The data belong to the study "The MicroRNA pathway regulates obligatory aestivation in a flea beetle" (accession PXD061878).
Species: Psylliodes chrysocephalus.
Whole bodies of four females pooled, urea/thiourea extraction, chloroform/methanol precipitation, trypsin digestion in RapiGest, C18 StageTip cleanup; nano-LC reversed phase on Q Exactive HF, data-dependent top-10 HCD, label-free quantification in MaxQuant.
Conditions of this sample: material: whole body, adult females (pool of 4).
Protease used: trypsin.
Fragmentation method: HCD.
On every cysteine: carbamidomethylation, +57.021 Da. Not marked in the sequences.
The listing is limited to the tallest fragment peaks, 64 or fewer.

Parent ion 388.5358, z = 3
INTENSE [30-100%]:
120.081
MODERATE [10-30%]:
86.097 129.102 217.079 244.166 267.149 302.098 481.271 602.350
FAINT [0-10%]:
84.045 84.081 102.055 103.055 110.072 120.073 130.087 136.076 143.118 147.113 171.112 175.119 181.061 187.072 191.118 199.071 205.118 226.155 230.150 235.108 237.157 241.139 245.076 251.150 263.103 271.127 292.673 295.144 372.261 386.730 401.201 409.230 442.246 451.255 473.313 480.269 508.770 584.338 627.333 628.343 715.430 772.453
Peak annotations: 147.113 = y1 | 244.166 = y2 | 372.261 = y3 | 473.313 = y4 | 237.157 = y4++ | 602.350 = y5 | 715.430 = y6 | 772.453 = y7 | 386.730 = y7++ | 451.255 = y8++ | 508.770 = y9++ | 263.103 = b2 | 129.102 = y1-H2O | 130.087 = y1-NH3 | 226.155 = y2-H2O | 584.338 = y5-H2O | 292.673 = y5-H2O++ | 442.246 = y8-H2O++ | 235.108 = a2 | 143.118 = int. GL-CO | 171.112 = int. GL | 187.072 = int. EG | 230.150 = int. TK | 245.076 = int. DE | 302.098 = int. DEG | 401.201 = int. GLET | 84.045 = immonium E-H2O | 84.081 = immonium K-NH3 | 86.097 = immonium L/I | 102.055 = immonium E | 120.081 = immonium F
Assignment: FDEGLETKPK (confidence 99%)
Calculated mass: 1162.5870 Da | Matched intensity: 75% | From protein: Obscurin (PSYICH_LOCUS8494, A0A9P0GFX6) | Residues: 3029-3038 | Organism: Psylliodes chrysocephalus